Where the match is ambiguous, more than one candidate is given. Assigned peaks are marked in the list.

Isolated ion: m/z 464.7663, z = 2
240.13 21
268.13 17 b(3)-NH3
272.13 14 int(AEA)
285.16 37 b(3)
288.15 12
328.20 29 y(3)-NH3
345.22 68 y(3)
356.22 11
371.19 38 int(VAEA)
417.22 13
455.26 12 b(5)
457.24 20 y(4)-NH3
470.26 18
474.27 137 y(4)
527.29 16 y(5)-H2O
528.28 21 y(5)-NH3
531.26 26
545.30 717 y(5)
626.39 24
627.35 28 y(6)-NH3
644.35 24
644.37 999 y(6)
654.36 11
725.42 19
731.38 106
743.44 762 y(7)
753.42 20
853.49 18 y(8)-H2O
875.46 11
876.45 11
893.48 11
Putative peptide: GQVVAEAVR
Est. probability: 0.99
Mods: none
Formula: C39H69N13O13
Monoisotopic mass: 927.5138 Da
Bonds covered: 5 of 8
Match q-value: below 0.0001
Species: Brucella abortus
Residues whose order the peaks leave open: G1-Q2, A7-R9

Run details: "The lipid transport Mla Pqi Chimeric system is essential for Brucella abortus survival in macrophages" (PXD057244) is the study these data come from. Organism(s): Brucella abortus. Experimental condition: material: cell lysate; extract: Strep-tag affinity pull-down of MpcA (MagStrep XT beads). Peptides were generated by digestion with trypsin. The data come from timsTOF Pro.